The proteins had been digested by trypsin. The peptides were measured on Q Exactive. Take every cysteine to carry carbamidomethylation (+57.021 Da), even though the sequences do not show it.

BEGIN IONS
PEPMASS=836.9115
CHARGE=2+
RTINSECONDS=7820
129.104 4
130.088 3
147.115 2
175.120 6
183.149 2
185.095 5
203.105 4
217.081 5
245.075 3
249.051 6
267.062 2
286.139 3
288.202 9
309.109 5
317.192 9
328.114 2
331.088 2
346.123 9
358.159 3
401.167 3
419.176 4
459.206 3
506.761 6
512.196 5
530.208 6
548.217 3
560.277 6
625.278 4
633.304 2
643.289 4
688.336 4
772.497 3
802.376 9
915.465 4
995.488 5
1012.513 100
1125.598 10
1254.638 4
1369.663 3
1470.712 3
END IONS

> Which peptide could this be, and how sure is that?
{"TTTDELPLNQGADAAR": 0.99}

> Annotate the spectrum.
175.120,y1
217.081,TD internal
245.075,DE internal
286.139,b3-H2O
317.192,y3
328.114,TDE-H2O internal
346.123,TDE internal
358.159,DEL internal
401.167,b4-H2O
419.176,b4
459.206,TDEL internal
506.761,y10²⁺
530.208,b5-H2O
548.217,b5
560.277,y6
643.289,b6-H2O
688.336,y7
802.376,y8
915.465,y9
995.488,y10-NH3
1012.513,y10
1125.598,y11
1254.638,y12
1369.663,y13
1470.712,y14

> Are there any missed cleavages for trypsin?
No missed sites.

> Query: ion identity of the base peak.
At m/z 1012.513 the ion is y10, which denotes the last 10 residues (PLNQGADAAR), charge 1+.

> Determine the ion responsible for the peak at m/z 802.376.
The ion at m/z 802.376 is y8, corresponding to the last 8 residues (NQGADAAR), charge 1+.

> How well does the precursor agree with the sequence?
We calculate m/z 836.9105, so the error is +1.2 ppm.